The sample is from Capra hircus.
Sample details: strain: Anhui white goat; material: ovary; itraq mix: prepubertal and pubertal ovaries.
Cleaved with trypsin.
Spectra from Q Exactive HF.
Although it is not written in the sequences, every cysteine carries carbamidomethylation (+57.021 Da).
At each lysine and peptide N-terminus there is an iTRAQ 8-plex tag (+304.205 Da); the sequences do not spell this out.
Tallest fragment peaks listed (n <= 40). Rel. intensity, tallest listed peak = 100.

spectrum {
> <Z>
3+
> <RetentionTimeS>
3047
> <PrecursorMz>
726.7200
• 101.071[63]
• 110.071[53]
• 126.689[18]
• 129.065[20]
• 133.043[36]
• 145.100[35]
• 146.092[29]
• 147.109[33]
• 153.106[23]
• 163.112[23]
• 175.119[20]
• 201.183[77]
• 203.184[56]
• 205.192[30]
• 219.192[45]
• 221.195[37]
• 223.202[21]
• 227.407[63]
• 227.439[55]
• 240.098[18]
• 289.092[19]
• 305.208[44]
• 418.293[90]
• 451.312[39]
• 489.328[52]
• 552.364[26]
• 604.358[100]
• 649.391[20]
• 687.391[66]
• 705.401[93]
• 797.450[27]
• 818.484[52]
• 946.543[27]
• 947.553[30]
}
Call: LADTLQQCFMNTK
Confidence: firm, 99%
Close rivals: none in contention
PTMs: only the fixed ones
Calculated monoisotopic mass: 2177.1434 Da
Error: -2.4 ppm
Matched intensity: 54%
Bond coverage: 9 of 12
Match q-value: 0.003
Measured neutral mass: 2177.138 Da
Stretches of unproven order: Q7-F9, M10-N11
Labelled peaks:
101.071: immonium Q
133.043: immonium C(cam)
289.092: QC internal
305.208: cleaved tag
418.293: b1
451.312: y1
489.328: b2
552.364: y2
604.358: b3
649.391: y3-NH3
687.391: b4-H2O
705.401: b4
797.450: y4
818.484: b5
946.543: b6
947.553: b6 13C